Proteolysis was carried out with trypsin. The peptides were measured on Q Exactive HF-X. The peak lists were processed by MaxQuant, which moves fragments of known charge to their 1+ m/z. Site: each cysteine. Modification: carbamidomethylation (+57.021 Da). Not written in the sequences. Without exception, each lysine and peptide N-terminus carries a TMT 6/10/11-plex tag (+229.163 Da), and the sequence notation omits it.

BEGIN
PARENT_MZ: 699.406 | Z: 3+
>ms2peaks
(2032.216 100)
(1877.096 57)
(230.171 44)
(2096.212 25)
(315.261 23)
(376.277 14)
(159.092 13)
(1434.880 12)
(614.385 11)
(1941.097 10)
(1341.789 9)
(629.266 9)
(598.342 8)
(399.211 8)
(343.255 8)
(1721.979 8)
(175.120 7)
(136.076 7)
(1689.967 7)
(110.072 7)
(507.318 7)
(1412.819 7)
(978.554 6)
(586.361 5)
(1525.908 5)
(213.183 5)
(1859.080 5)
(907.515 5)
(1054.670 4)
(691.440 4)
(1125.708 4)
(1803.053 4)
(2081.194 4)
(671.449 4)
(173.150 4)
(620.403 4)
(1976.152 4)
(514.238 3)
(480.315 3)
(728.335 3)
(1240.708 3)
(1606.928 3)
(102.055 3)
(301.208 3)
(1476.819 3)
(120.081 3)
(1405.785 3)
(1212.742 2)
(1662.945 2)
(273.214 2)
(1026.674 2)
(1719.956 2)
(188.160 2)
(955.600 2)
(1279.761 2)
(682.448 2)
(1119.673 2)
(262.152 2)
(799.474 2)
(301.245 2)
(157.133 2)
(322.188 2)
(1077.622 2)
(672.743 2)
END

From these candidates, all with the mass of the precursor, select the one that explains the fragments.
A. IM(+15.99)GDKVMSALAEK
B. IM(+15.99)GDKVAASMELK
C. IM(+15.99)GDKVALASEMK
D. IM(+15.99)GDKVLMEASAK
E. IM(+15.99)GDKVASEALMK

Answer: E
The b and y ions that match come to 6 for A, 7 for B, 8 for C, 6 for D and 12 for E.

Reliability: 99%
What each peak is:
intact tag: 230.171
parent: 2096.212
a1: 315.261
y1: 376.277
y9: 1434.880
b9-CH4SO: 1341.789
b4-CH4SO: 598.342
b1: 343.255
y12-CH4SO: 1689.967
y2: 507.318
b10-CH4SO: 1412.819
y7: 978.554
b11-CH4SO: 1525.908
y6: 907.515
b6-CH4SO: 1054.670
y4: 691.440
b7-CH4SO: 1125.708
y3: 620.403
y11: 1606.928
Imm-E: 102.055
b10: 1476.819
b9: 1405.785
b8-CH4SO: 1212.742
b5-CH4SO: 955.600
y8: 1077.622